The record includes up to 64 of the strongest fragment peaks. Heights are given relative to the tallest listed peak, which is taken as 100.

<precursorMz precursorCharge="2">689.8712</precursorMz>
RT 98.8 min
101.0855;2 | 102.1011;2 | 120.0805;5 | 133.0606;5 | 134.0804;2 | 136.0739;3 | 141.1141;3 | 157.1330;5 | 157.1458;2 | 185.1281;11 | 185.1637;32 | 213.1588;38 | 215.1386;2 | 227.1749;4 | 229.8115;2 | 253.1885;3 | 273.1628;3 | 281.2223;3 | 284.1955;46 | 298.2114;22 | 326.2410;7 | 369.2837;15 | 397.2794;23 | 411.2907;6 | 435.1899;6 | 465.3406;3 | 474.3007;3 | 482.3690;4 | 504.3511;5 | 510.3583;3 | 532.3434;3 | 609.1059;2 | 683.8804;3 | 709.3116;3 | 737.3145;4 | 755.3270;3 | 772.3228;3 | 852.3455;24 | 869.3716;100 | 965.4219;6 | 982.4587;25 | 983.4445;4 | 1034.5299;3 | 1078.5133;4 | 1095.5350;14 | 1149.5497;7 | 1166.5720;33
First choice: VLALLPFLNNEN, carrying a sodium ion in place of a proton (+21.982 Da) at an undetermined site
Confidence: probable, 90%
Protein: Small ribosomal subunit protein bS18c (rps18, P06375) | Neutral mass: 1377.728 Da
Ions assigned: 120.0805 F immonium, 133.0606 y1, 157.1330 int(LA-CO), 185.1281 int(LA), 185.1637 a2, 213.1588 b2, 227.1749 int(LL), 284.1955 b3, 298.2114 int(LAL), 369.2837 a4, 397.2794 b4, 482.3690 a5, 510.3583 b5, 737.3145 int(PFLNNE[Cation:Na]), 772.3228 y6, 852.3455 y7-NH3, 869.3716 y7, 965.4219 y8-NH3, 982.4587 y8, 1078.5133 y9-NH3, 1095.5350 y9, 1149.5497 y10-NH3, 1166.5720 y10

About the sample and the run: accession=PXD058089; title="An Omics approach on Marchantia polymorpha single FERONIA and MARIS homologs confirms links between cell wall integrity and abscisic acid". Sample source (organism): Marchantia polymorpha. Conditions of this sample: run type: fraction series; material: thallus with rhizoids; pooled conditions: Tak-1, Tak-2, Mpfer-1, Mpmri-1; extract: strong cation exchange fractionation; fraction: SCX fraction 6. Digestion: trypsin. Mass spectrometer: Q Exactive Plus. Fragmentation method: HCD.